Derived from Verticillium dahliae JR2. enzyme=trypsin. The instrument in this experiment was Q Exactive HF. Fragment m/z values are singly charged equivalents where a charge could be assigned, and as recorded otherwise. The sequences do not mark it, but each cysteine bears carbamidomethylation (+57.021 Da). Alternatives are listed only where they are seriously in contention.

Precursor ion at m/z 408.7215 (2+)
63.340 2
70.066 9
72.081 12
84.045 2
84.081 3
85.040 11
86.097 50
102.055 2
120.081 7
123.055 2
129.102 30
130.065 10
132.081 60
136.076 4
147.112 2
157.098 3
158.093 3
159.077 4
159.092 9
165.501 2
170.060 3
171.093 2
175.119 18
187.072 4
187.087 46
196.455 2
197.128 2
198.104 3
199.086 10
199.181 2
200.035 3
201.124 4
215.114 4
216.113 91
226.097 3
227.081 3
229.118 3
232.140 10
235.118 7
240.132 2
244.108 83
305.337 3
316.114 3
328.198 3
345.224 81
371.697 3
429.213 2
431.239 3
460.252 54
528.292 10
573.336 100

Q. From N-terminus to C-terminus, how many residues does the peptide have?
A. The peptide is 7 residues long.

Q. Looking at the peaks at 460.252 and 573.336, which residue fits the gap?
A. That is a gap of 113.084, so it matches leucine or isoleucine (L/I) (residue mass 113.084).

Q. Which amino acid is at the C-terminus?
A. It is arginine (R).

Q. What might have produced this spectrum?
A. GWLDLGR, almost certain

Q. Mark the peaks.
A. {"175.12": "y1", "232.14": "y2", "345.22": "y3", "460.25": "y4", "573.34": "y5", "244.11": "b2", "158.09": "y1-NH3", "215.11": "y2-NH3", "328.20": "y3-NH3", "371.70": "y6-NH3++", "226.10": "b2-H2O", "216.11": "a2", "201.12": "internal LD-CO", "229.12": "internal LD", "86.10": "L/I immonium", "159.09": "W immonium"}

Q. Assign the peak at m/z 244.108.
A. m/z 244.108 represents b2, namely the first 2 residues (GW), charge 1+.

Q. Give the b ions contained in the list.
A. b2.

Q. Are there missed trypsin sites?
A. Zero missed sites.

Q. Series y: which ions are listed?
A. y1, y2, y3, y4 and y5.